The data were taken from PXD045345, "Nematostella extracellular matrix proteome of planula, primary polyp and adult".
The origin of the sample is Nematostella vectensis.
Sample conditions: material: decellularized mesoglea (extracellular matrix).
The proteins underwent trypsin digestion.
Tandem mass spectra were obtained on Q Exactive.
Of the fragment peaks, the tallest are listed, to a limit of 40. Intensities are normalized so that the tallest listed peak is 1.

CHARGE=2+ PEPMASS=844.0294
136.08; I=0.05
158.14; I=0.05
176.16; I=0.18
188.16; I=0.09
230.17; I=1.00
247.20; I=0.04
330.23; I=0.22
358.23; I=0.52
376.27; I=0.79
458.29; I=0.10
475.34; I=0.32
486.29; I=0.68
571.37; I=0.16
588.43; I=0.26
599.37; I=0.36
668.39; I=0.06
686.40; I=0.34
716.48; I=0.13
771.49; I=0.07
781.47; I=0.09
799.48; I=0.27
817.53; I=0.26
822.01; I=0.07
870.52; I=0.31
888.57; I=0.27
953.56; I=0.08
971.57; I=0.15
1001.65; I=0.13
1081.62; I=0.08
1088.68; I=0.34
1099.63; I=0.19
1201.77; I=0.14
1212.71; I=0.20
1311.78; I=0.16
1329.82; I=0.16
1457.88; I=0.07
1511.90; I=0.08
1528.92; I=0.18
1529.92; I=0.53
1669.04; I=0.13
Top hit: [TMT6plex]-QQISLATQLVK[TMT6plex]
Match probability: 0.99
Mods: a TMT 6/10/11-plex tag on the N-terminus and a TMT 6/10/11-plex tag on K11
Elemental formula: C70[13C]8H137N17[15N]2O21
Error: -0.2 ppm
Bond coverage: 10 of 10
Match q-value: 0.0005
Assignments:
m/z 230.17: cleaved tag
m/z 376.27: y1
m/z 486.29: b2
m/z 358.23: b1
m/z 599.37: b3
m/z 1088.68: y8
m/z 686.40: b4
m/z 475.34: y2
m/z 870.52: b6
m/z 888.57: y6
m/z 799.48: b5
m/z 817.53: y5
m/z 588.43: y3
m/z 330.23: a1
m/z 1212.71: b9
m/z 1099.63: b8
m/z 1329.82: y10
m/z 571.37: a3
m/z 1311.78: b10
m/z 971.57: b7
m/z 1201.77: y9
m/z 716.48: y4
m/z 1001.65: y7
m/z 458.29: a2
m/z 781.47: b5-H2O
m/z 1081.62: b8-H2O
m/z 953.56: b7-H2O
m/z 771.49: a5
m/z 668.39: b4-H2O